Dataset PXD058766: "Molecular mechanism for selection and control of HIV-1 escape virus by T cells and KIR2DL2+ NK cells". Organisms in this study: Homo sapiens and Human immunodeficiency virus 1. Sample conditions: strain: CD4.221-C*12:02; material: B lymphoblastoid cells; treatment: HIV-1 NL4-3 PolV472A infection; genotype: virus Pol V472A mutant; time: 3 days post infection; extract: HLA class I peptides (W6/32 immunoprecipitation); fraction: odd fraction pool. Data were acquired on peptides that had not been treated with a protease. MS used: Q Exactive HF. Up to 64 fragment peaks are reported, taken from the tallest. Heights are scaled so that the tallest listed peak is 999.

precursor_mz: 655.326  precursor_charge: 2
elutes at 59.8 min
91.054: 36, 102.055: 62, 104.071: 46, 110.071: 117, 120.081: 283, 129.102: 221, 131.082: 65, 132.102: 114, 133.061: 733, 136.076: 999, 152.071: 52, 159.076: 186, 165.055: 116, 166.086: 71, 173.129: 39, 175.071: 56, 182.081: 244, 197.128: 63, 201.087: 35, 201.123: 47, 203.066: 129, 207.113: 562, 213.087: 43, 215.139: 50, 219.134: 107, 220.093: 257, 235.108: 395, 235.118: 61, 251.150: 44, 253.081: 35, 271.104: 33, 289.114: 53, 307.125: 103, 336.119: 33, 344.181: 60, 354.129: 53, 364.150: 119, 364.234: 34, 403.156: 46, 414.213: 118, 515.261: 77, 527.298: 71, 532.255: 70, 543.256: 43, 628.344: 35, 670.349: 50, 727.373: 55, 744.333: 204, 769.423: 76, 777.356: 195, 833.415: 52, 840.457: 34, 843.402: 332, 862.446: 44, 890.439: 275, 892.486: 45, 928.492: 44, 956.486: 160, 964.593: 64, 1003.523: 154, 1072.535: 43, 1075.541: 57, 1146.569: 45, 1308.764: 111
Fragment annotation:
Imm-Y 136.08
y1 133.06
a2 207.11
b2 235.11
b7 890.44
y2 220.09
b6 777.36
b8 1003.52
y2-NH3 203.07
b3 364.15
int LYH 414.21
Imm-H 110.07
y3 307.13
int LYHI 527.30
Imm-E 102.06
y9 1075.54
int SS 175.07
y3-H2O 289.11
y7 833.42
y6 670.35
int IS 201.12
y10 1146.57
y8-H2O 928.49
int HI 251.15
a7 862.45
int ELYH 543.26
int IS-CO 173.13
int AE 201.09
int HII 364.23
Sequences that fit:
#1 YAELYHIISSN, 0.99
PTMs: none
Chemical formula: C60H88N14O19
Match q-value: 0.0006
Protein match: Proteasome activator complex subunit 2 (PSME2, Q9UL46)
Location: 213-223